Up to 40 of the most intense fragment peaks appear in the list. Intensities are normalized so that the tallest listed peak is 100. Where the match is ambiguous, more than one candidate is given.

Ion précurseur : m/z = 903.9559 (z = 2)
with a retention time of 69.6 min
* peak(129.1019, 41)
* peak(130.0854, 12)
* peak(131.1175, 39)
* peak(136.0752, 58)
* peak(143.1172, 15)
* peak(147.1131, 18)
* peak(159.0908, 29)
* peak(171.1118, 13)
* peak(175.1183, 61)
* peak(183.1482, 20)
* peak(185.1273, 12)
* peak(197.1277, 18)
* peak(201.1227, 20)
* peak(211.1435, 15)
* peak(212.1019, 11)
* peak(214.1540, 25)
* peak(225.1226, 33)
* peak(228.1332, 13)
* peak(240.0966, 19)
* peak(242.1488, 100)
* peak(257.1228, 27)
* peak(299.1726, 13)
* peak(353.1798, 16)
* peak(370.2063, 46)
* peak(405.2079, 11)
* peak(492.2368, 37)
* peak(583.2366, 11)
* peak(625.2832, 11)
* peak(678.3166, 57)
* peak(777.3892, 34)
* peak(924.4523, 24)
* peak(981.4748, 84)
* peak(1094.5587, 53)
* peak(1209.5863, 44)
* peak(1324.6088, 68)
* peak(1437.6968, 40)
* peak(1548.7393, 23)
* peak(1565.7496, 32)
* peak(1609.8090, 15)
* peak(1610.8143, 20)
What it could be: {"IQQLDDLGFVWSTER": "firm"}
Mods: none
Chemical formula: C81H123N21O26
Mass error: +1.3 ppm
Explained intensity: 70%
Backbone bonds with an ion: 12 of 14
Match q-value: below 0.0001
Source protein: Helicase-associated domain-containing protein (PTTT1_LOCUS14096, A0A8J9SIJ5)
Protein's organism: Phaeodactylum tricornutum
Observed mass: 1805.897 Da
Order taken from the database: I1-Q2, T13-E14
Assignments:
* peak(129.1019, 41) [?]
* peak(130.0854, 12) [?]
* peak(131.1175, 39) [?]
* peak(136.0752, 58) [?]
* peak(143.1172, 15) [internal LG-CO]
* peak(147.1131, 18) [?]
* peak(159.0908, 29) [immonium W]
* peak(171.1118, 13) [internal LG]
* peak(175.1183, 61) [y1]
* peak(183.1482, 20) [?]
* peak(185.1273, 12) [?]
* peak(197.1277, 18) [?]
* peak(201.1227, 20) [?]
* peak(211.1435, 15) [?]
* peak(212.1019, 11) [?]
* peak(214.1540, 25) [a2]
* peak(225.1226, 33) [b2-NH3]
* peak(228.1332, 13) [?]
* peak(240.0966, 19) [?]
* peak(242.1488, 100) [b2]
* peak(257.1228, 27) [internal QQ]
* peak(299.1726, 13) [?]
* peak(353.1798, 16) [b3-NH3]
* peak(370.2063, 46) [b3]
* peak(405.2079, 11) [y3]
* peak(492.2368, 37) [y4]
* peak(583.2366, 11) [?]
* peak(625.2832, 11) [?]
* peak(678.3166, 57) [y5]
* peak(777.3892, 34) [y6]
* peak(924.4523, 24) [y7]
* peak(981.4748, 84) [y8]
* peak(1094.5587, 53) [y9]
* peak(1209.5863, 44) [y10]
* peak(1324.6088, 68) [y11]
* peak(1437.6968, 40) [y12]
* peak(1548.7393, 23) [y13-NH3]
* peak(1565.7496, 32) [y13]
* peak(1609.8090, 15) [?]
* peak(1610.8143, 20) [?]

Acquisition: The sample originates from Phaeodactylum tricornutum. Conditions of this sample: material: cells. Protein cleavage by trypsin. For these measurements the instrument was Q Exactive Plus.